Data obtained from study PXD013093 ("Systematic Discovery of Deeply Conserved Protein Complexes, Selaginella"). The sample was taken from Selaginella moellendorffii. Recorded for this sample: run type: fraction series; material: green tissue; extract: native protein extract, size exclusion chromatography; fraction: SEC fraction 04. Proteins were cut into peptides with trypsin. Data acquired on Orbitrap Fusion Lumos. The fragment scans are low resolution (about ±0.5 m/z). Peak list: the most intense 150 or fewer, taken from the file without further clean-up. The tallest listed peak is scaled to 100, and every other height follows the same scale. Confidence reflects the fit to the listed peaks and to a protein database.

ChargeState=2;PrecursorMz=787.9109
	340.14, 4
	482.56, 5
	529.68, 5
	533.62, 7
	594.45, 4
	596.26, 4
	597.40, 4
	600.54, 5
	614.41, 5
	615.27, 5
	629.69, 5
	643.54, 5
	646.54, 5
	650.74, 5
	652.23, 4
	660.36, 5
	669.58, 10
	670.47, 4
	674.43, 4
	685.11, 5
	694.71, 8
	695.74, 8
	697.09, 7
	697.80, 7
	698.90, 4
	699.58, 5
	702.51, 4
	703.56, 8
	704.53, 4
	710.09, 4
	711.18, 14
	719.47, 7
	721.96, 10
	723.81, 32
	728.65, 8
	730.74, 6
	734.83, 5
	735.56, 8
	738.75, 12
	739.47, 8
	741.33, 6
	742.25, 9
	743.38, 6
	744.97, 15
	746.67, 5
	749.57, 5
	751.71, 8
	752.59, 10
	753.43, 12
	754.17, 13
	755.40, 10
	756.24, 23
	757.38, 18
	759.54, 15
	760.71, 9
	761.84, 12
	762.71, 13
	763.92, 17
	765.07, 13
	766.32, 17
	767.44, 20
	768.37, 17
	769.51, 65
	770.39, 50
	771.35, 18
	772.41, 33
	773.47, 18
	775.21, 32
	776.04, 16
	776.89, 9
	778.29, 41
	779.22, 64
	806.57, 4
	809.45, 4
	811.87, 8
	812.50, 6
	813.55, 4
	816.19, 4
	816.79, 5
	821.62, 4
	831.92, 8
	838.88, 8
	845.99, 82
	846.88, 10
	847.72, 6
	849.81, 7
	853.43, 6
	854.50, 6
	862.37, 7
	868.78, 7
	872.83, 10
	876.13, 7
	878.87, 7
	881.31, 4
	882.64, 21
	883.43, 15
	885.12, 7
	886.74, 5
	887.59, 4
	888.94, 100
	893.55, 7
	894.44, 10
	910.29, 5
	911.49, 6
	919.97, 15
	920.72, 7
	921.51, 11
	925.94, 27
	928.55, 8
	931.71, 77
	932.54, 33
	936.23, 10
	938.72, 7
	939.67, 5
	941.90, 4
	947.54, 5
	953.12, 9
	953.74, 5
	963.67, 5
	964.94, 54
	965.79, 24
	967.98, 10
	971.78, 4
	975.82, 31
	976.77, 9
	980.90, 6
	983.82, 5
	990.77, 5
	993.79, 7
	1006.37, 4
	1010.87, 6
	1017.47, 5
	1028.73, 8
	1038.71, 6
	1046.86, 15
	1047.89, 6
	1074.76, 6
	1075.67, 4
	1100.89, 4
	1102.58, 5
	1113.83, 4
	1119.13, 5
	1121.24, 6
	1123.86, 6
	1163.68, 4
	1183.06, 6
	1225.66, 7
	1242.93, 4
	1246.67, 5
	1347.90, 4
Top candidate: LAVSSAASGQGLEASAR, fairly high
PTMs: none
Calculated mass: 1573.8060 Da
Mass error: +0.8 ppm
Matched intensity: 7%
Bond coverage: 2 of 16
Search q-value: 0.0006
Protein: Translin-associated protein X (SELMODRAFT_229756, D8SFW9)
Protein's organism: Selaginella moellendorffii
Fragment assignments:
703.56	y7
975.82	y10
911.49	b11-18
1225.66	b14-17
779.22	precursor-18^2
704.53	y7 M+1
976.77	y10 M+1